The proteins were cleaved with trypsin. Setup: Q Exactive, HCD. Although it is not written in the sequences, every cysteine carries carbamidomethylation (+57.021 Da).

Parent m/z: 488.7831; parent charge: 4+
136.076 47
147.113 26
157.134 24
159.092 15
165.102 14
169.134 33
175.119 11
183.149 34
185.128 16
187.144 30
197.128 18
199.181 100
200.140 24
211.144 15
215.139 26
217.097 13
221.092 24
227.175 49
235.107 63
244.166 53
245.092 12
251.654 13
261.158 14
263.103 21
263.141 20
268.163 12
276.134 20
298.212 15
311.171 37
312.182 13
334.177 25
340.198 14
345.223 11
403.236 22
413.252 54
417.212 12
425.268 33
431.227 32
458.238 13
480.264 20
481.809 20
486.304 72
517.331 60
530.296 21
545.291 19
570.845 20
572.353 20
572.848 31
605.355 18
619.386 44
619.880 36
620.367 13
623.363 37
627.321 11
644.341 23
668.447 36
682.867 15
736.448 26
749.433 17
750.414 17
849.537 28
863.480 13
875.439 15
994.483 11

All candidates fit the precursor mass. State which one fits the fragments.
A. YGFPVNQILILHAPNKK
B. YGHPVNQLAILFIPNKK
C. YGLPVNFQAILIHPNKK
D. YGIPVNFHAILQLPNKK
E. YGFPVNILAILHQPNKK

Candidate C.

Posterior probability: 0.99
Identified fragments: 136.076 (imm. Y), 147.113 (y1), 221.092 (b2), 298.212 (int AIL), 311.171 (int PVN), 312.182 (y5(2+)), 334.177 (b3), 340.198 (int PNK), 345.223 (y9(3+)), 403.236 (a4), 425.268 (y7(2+)), 431.227 (b4), 458.238 (int PVNF), 481.809 (y8(2+)), 486.304 (y4), 517.331 (y9(2+)), 530.296 (b5), 572.848 (y10-17(2+)), 623.363 (y5), 627.321 (b6-17), 644.341 (b6), 736.448 (y6), 849.537 (y7)